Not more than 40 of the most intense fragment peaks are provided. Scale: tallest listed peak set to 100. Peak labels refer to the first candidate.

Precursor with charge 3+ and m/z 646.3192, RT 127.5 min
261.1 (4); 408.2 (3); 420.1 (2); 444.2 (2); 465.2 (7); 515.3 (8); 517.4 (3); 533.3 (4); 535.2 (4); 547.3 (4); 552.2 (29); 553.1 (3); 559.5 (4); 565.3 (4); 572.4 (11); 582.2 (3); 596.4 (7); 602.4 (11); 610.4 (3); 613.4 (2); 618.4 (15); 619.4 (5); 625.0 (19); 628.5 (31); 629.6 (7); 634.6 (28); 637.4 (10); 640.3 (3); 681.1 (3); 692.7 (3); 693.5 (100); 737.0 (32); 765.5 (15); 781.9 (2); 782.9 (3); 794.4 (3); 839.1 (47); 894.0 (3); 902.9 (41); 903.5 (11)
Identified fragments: y2 261.1, y3 408.2, y4 465.2, y5-17 535.2, y5 552.2, y5 iso1 553.1, b8^2 572.4, b9^2 628.5, y6 681.1, b10^2 693.5, b11^2 737.0, b12^2 765.5, y7 794.4, b13^2 839.1, b14^2 902.9
Match: [TMT6plex]-LLEGEESRLESGM[Oxidation]QN [0.99]
Mods: a TMT 6/10/11-plex tag on the N-terminus and oxidation on M13 | Share of listed intensity explained: 67% | Cleavages seen: 7 of 14 | Observed mass: 1935.936 Da

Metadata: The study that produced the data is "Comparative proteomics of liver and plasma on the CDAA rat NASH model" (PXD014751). Biological source: Rattus norvegicus. Experimental condition: strain: Han Wistar (RjHan:WI); time: 12 weeks on diet; diet: CDAA and CSAA animals mixed in one TMT plex. The protein sample was treated with trypsin for digestion. Fragmentation by CID; spectra measured on Orbitrap Fusion Lumos. Low-resolution MS/MS; allow 0.5 m/z on fragment masses.